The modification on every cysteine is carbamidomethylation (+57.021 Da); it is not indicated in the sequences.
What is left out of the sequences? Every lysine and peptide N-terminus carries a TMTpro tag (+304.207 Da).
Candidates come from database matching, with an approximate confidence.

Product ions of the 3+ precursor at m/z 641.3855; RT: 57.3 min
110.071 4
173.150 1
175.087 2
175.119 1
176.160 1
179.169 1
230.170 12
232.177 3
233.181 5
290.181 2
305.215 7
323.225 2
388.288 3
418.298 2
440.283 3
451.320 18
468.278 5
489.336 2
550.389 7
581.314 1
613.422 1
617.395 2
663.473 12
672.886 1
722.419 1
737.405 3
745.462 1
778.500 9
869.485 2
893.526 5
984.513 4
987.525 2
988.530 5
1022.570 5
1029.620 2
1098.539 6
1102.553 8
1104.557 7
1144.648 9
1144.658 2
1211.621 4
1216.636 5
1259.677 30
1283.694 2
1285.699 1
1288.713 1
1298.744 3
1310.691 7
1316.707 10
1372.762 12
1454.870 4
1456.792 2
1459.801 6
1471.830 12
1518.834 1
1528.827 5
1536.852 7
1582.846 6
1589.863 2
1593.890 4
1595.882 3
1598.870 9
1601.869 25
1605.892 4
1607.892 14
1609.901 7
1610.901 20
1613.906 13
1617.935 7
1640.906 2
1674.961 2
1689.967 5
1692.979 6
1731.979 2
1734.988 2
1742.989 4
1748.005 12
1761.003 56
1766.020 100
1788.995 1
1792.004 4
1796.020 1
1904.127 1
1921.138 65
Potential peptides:
  YKEDDLVK 0.99
Modified residues: only the fixed ones
Chemical formula: C69[13C]21H147N13[15N]6O25
Mass error: +0.2 ppm
Explained intensity: 21%
Bonds covered: 7 of 7
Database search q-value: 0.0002
Protein: Transmembrane protein 63B (Tmem63b, A0ABK0LLA6)
Stretches of unproven order: none
Fragment assignments: y1+ (451.320); y2+ (550.389); y3+ (663.473); y4+ (778.500); y5+ (893.526); y6+ (1022.570); y7+ (1454.870); b1+ (468.278); b3+ (1029.620); b4+ (1144.648); b5+ (1259.677); b6+ (1372.762); b7+ (1471.830); a1+ (440.283); cleaved tag (305.215)

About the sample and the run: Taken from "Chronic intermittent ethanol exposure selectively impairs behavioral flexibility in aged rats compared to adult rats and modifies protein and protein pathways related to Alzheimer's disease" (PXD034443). Organism: Rattus norvegicus. Sample details: material: hippocampus; time: young adult (8 weeks old at start); tmt mix: ethanol gavage and water gavage rats; fraction: 3. Cleavage enzyme: trypsin. Instrument | Q Exactive HF.